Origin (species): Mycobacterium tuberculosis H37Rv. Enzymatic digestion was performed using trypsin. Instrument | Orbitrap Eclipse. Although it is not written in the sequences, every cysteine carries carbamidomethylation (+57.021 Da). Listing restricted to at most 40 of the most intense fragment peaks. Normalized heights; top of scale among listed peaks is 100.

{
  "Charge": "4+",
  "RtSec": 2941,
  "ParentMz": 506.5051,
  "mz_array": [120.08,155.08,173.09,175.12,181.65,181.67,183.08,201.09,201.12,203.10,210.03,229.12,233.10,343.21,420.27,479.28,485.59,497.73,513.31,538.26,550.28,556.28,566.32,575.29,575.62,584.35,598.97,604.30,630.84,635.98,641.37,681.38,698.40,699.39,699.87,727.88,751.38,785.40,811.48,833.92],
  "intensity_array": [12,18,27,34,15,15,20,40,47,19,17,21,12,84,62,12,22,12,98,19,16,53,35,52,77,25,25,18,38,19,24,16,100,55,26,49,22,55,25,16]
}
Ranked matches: {"VEAGPDGHEYEVRPVAAAR": "99%"}
PTMs: none; Theoretical neutral mass: 2021.9919 Da; Precursor error: -0.3 ppm; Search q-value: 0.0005; Source protein: Uncharacterized protein Rv1322 (Rv1322, P9WM27); Position in protein: 23-41; Species: Mycobacterium tuberculosis; Measured neutral mass: 2021.991 Da; Order not shown by the fragments: V1-E2, G7-H8, Y10-E11, V12-R13, P14-A18
Ion assignments:
  175.12 y1 +R
  584.35 y6
  420.27 y8 2+ +VR
  566.32 y10 2+ +YE
  630.84 y11 2+ +E
  727.88 y13 2+ +GH
  485.59 y13 3+
  785.40 y14 2+ +D
  833.92 y15 2+ +P
  556.28 y15 3+
  575.29 y16 3+ +G
  598.97 y17 3+ +A
  229.12 b2 +VE
  201.12 a2
  575.62 y16 3+ iso1